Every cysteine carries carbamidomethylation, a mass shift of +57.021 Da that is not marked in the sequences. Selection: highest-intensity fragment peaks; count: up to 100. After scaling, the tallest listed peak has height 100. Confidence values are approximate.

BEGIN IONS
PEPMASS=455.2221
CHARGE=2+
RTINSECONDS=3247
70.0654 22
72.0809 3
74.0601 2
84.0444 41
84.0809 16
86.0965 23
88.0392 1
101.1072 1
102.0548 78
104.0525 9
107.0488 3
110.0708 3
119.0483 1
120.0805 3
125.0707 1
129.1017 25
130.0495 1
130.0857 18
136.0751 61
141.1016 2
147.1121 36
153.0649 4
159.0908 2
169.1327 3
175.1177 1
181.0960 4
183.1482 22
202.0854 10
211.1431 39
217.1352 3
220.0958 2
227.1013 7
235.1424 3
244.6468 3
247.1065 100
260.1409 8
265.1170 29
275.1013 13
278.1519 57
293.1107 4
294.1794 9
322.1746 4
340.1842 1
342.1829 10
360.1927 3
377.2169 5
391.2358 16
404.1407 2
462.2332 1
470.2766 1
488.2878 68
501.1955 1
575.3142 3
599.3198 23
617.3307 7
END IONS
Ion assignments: 147.1121: y(1), 278.1519: y(2), 391.2358: y(3), 488.2878: y(4), 244.6468: y(4)++, 617.3307: y(5), 293.1107: b(2), 129.1017: y(1)-H2O, 130.0857: y(1)-NH3, 260.1409: y(2)-H2O, 470.2766: y(4)-H2O, 599.3198: y(5)-H2O, 275.1013: b(2)-H2O, 404.1407: b(3)-H2O, 501.1955: b(4)-H2O, 102.0548: a(1), 265.1170: a(2), 183.1482: int(PL-CO), 211.1431: int(PL), 227.1013: int(EP), 322.1746: int(EPL-H2O), 340.1842: int(EPL), 342.1829: int(PLM), 70.0654: imm P, 84.0444: imm E-H2O, 84.0809: imm K-NH3, 86.0965: imm L/I, 101.1072: imm K, 104.0525: imm M, 136.0751: imm Y
Candidate: EYEPLMK
Conf.: 99%
Modifications: none
Formula: C41H64N8O13S
Theoretical neutral mass: 908.4314 Da
Error: -1.9 ppm
Intensity explained: 79%
Protein: HSP90B (MEDL_30224, A0A8S3SEB5)
Position in protein: 277-283
Organism: Mytilus edulis
Neutral mass: 908.430 Da
Residues the ladder does not order: E1-Y2

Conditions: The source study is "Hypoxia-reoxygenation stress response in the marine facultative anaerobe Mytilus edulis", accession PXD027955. This sample is of Mytilus edulis origin. Experimental condition: material: digestive gland mitochondria; extract: phosphoprotein enrichment; treatment: hypoxia-reoxygenation (10 min anoxia, 15 min reoxygenation). Proteolytic enzyme: trypsin. Instrument for these spectra: Q Exactive.